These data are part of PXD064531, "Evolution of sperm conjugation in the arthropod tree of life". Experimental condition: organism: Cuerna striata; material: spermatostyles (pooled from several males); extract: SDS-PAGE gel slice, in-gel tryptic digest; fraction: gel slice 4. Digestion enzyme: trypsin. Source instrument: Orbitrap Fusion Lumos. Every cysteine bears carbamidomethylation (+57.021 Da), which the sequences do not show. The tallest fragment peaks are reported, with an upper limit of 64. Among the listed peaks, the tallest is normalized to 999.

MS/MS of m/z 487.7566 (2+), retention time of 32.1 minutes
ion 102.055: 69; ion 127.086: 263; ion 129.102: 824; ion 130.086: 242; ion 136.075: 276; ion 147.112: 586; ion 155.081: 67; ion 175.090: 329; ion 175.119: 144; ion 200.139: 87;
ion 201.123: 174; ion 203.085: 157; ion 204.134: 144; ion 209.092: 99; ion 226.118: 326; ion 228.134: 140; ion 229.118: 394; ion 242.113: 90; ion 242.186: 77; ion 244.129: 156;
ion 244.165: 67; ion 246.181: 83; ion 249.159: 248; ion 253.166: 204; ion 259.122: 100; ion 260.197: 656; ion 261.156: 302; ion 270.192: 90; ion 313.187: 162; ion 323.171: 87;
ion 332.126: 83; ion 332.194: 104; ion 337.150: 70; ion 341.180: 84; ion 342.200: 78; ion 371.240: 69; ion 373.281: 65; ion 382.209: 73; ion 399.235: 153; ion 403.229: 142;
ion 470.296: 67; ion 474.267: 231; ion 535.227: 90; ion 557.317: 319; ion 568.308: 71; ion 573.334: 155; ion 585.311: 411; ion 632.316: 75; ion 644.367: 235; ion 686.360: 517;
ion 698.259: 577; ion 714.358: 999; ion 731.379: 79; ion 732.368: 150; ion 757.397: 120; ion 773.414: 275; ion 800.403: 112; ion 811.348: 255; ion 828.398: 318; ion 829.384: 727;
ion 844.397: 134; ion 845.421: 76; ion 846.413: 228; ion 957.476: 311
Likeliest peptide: LREWENK
Match probability: 0.99
Other possibilities: none found
Molecular formula: C43H67N13O13
Monoisotopic mass: 973.4981 Da
Intensity explained: 40%
Cleavages seen: 5 of 6
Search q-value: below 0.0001
Neutral mass: 973.499 Da
Peaks accounted for: 147.112 y1 | 261.156 y2 | 270.192 b2 | 399.235 b3 | 585.311 b4 | 714.358 b5 | 828.398 b6 | 129.102 y1-H2O | 130.086 y1-NH3 | 244.129 y2-NH3 | 844.397 y6-NH3 | 253.166 b2-NH3 | 382.209 b3-NH3 | 371.240 a3 | 557.317 a4 | 686.360 a5 | 800.403 a6 | 102.055 immonium E